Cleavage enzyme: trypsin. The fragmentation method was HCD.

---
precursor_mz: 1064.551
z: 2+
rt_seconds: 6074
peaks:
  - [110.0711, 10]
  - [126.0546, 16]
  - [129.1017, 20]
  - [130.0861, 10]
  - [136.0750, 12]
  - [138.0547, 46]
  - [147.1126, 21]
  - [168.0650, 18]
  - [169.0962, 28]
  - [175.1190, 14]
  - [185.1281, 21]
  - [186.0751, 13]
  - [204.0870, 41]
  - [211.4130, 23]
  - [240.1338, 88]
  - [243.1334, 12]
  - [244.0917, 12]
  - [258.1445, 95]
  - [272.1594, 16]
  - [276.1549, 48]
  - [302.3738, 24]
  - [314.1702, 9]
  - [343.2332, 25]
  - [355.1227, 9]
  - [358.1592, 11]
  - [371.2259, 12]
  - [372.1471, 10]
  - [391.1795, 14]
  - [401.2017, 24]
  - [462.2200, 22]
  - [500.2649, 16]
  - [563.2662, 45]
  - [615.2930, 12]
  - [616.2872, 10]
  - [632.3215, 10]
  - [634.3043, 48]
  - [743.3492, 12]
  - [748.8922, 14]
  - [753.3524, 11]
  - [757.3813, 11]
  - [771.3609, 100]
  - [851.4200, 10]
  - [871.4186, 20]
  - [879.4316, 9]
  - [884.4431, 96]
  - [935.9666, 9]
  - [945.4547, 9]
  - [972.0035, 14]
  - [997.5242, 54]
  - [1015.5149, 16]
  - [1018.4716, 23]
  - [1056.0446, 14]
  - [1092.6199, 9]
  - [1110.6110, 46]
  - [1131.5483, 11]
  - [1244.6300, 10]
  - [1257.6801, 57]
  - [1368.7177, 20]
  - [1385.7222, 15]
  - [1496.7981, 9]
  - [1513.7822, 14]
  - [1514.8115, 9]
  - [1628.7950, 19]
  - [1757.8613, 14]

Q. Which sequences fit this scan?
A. VSALEDQQFLIIHATADEK
Probability: 0.99

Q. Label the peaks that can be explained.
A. 110.0711 = immonium H, 129.1017 = y1-H2O, 130.0861 = y1-NH3, 147.1126 = y1, 169.0962 = b2-H2O, 185.1281 = int(AL), 240.1338 = b3-H2O, 243.1334 = int(LE), 244.0917 = int(DQ), 258.1445 = b3, 272.1594 = int(SAL), 276.1549 = y2, 314.1702 = int(ALE), 343.2332 = a4, 358.1592 = int(LED), 371.2259 = b4, 372.1471 = int(DQQ), 391.1795 = y3, 401.2017 = int(SALE), 462.2200 = y4, 500.2649 = b5, 563.2662 = y5, 615.2930 = b6, 616.2872 = y6-H2O, 634.3043 = y6, 743.3492 = b7, 748.8922 = y13-NH3++, 753.3524 = y7-H2O, 757.3813 = y13++, 771.3609 = y7, 871.4186 = b8, 879.4316 = y15++, 884.4431 = y8, 935.9666 = y16++, 997.5242 = y9, 1018.4716 = b9, 1056.0446 = precursor-NH3++, 1092.6199 = y10-H2O, 1110.6110 = y10, 1131.5483 = b10, 1244.6300 = b11, 1257.6801 = y11, 1368.7177 = y12-NH3, 1385.7222 = y12, 1496.7981 = y13-NH3, 1513.7822 = y13, 1628.7950 = y14, 1757.8613 = y15

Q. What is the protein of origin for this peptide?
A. A-type potassium channel modulatory protein DPP6 (Dpp6, Q9Z218, Mus musculus), residues 715 to 733; number of other genes with the same peptide: 1.

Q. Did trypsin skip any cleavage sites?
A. None present.

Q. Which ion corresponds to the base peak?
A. m/z 771.3609 is assigned as y7, that is, the last 7 residues (HATADEK), charge 1+.